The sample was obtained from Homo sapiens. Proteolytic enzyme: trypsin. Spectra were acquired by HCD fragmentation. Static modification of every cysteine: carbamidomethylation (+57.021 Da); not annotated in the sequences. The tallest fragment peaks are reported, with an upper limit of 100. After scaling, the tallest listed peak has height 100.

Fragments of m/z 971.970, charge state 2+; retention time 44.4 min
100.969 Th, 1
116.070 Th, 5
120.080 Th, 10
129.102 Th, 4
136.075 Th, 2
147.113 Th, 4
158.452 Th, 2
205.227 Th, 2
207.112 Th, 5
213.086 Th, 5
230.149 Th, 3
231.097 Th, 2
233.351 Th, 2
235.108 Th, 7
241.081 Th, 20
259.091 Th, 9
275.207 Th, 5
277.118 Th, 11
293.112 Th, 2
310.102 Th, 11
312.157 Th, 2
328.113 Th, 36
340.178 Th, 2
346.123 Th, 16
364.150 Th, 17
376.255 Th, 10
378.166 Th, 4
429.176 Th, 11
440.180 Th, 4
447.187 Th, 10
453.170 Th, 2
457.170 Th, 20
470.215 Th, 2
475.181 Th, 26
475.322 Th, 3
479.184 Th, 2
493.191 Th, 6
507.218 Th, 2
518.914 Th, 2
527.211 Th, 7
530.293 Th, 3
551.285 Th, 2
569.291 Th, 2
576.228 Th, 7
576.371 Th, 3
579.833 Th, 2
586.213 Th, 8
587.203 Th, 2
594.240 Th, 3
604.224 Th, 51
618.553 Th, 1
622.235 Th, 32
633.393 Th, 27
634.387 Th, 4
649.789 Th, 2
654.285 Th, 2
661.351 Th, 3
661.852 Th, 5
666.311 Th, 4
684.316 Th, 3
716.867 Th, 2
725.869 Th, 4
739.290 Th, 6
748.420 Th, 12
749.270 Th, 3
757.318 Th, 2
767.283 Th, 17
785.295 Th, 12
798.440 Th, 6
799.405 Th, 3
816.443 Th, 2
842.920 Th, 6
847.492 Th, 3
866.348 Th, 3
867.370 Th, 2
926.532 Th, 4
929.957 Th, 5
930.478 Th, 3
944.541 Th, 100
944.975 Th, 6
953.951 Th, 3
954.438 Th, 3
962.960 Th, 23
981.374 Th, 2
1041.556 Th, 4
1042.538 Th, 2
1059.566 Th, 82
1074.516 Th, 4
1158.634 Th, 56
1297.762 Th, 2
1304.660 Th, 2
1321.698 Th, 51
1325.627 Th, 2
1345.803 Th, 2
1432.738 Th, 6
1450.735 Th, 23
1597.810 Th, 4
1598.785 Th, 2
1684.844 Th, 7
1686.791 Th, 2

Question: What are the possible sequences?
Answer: (+42.01)-TDSFEYVDPVDGTVTKK
ID confidence: almost certain
Not ruled out: n/a

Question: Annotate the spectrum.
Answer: y1 +K (147.113); y2 +K (275.207); y3 +T (376.255); y4 +V (475.322); y5 +T (576.371); y6 +G (633.393); y7 +D (748.420); y8 +V (847.492); y9 +P (944.541); y10 +D (1059.566); y10^2 (530.293); y11 +V (1158.634); y12 +Y (1321.698); y12^2 (661.351); y13 +E (1450.735); y13^2 (725.869); y14 +F (1597.810); y14^2 (799.405); y15 +S (1684.844); y15^2 (842.920); b2 +(+42.01)-TD (259.091); b3 +S (346.123); b4 +F (493.191); b5 +E (622.235); b6 +Y (785.295); y1-18 (129.102); y9-18 (926.532); y10-18 (1041.556); y10-17 (1042.538); y12-17 (1304.660); y13-18 (1432.738); y13-18^2 (716.867); b2-18 (241.081); b3-18 (328.113); b4-18 (475.181); b5-18 (604.224); b6-18 (767.283); b7-18 (866.348); b8-18 (981.374); a1 (116.070); a2 (231.097); a5 (594.240); precursor-18^2 (962.960); int SF-28 (207.112); int DP (213.086); int TK (230.149); int SF (235.108); int FE (277.118); int EY (293.112); int VDP (312.157); int SFE (364.150); int YVD (378.166); int FEY (440.180); int SFEY (527.211); int PVDGTV (569.291); F immonium (120.080); Y immonium (136.075)

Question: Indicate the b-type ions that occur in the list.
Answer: b2, b3, b4, b5 and b6.